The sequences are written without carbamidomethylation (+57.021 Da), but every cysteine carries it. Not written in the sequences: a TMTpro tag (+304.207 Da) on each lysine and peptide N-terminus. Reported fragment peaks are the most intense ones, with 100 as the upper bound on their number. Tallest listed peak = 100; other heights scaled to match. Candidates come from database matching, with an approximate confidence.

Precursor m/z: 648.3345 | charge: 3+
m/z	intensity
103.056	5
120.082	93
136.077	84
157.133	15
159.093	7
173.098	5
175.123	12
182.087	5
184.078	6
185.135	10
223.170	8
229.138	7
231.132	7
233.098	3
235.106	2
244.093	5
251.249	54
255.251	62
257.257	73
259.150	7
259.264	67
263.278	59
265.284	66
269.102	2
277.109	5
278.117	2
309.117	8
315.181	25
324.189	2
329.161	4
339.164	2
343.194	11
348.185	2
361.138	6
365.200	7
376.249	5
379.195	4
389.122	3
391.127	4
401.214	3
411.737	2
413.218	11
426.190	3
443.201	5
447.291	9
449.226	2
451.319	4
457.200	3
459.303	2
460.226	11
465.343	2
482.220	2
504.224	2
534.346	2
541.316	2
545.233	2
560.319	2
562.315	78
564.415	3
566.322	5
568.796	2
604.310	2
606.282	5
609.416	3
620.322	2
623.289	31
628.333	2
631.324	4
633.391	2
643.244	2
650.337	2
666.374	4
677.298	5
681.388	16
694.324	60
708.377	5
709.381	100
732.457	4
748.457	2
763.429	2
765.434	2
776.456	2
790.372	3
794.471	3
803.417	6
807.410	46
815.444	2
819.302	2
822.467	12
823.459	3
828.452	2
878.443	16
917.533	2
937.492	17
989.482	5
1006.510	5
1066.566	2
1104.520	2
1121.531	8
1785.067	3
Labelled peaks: y(4) at 460.226 | y(5) at 623.289 | y(6) at 694.324 | y(7) at 807.410 | y(8) at 878.443 | y(9) at 1006.510 | y(10) at 1121.531 | b(1) at 376.249 | b(2) at 447.291 | b(3) at 562.315 | b(4) at 709.381 | b(5) at 822.467 | b(6) at 937.492 | y(3)-NH3 at 329.161 | y(4)-NH3 at 443.201 | y(6)-NH3 at 677.298 | y(9)-NH3 at 989.482 | a(4) at 681.388 | a(5) at 794.471 | internal AY at 235.106 | internal DQ at 244.093 | imm(F) at 120.082 | imm(Y) at 136.077
Best candidate: AADFIDQALAYNNGR
Posterior probability: 99%
Modified residues: only the fixed ones | Formula: C79[13C]7H132N22[15N]2O27 | Monoisotopic mass: 1941.9869 Da | Precursor mass error: -2.7 ppm | Matched intensity: 48% | Backbone bonds with an ion: 11 of 14 | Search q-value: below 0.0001 | Order not shown by the fragments: N12-R15

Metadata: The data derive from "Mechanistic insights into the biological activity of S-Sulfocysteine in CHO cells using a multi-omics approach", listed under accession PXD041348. Species: Cricetulus griseus. The protein sample was treated with trypsin for digestion. Mass spectrometer: timsTOF Pro.